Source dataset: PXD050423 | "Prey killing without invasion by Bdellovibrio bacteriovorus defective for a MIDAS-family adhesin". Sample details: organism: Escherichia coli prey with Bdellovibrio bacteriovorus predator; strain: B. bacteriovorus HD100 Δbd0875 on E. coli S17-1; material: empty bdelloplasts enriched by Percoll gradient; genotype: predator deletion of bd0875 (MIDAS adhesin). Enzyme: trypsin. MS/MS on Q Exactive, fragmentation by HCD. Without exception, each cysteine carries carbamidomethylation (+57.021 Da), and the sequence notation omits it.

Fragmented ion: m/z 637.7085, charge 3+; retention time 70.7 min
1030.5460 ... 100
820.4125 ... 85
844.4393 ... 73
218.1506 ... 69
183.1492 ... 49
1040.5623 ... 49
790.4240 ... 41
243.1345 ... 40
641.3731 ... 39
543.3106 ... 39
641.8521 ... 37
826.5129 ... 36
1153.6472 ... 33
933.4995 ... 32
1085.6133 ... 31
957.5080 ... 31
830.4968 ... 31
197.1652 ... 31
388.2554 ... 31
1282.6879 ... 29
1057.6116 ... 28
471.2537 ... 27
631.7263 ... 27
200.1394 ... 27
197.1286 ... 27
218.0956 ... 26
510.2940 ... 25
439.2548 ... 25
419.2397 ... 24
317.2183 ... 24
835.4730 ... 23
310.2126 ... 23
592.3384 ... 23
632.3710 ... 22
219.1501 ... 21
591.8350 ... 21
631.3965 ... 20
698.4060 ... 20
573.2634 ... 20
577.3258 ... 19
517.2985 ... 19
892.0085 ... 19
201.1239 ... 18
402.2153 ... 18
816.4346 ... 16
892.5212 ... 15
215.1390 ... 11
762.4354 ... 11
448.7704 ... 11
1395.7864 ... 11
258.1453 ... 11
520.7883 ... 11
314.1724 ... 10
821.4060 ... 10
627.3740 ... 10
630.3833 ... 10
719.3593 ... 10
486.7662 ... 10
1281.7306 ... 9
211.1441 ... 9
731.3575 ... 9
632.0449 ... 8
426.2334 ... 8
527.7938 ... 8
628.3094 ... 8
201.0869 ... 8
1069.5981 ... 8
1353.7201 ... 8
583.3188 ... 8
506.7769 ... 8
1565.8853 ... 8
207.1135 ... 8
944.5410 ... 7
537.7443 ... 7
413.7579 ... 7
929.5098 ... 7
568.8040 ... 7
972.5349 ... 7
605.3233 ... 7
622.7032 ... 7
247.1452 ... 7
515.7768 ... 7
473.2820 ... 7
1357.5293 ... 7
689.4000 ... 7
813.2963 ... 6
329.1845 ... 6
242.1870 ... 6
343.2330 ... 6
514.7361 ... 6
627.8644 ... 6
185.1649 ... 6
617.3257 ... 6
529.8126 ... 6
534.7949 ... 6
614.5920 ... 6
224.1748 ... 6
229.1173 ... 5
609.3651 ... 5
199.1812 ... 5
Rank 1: KISNIREMLPVLEAVAK (99%)
Mods: none | Monoisotopic mass: 1910.1023 Da | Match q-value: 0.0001 | Residues the ladder does not order: S3-M8, A16-K17
Annotated peaks:
200.1394	y(2)-H2O
201.1239	y(2)-NH3
218.1506	y(2)
224.1748	b(2)-H2O
242.1870	b(2)
310.2126	internal LPV
314.1724	internal LEA
317.2183	y(3)
388.2554	y(4)
413.7579	y(8)²⁺
426.2334	b(4)-NH3
439.2548	internal PVLE
486.7662	b(8)²⁺
510.2940	internal PVLEA
517.2985	y(5)
534.7949	b(9)-NH3²⁺
543.3106	b(9)²⁺
583.3188	b(10)-NH3²⁺
591.8350	b(10)²⁺
592.3384	b(10)²⁺ 13C
609.3651	internal PVLEAV
630.3833	y(6)
632.3710	b(11)-H2O²⁺
641.3731	b(11)²⁺
689.4000	b(12)-NH3²⁺
762.4354	b(13)²⁺
826.5129	y(8)
835.4730	y(15)²⁺
892.0085	y(16)²⁺
944.5410	a(8)
972.5349	b(8)
1085.6133	b(9)
1281.7306	b(11)
1565.8853	y(14)-NH3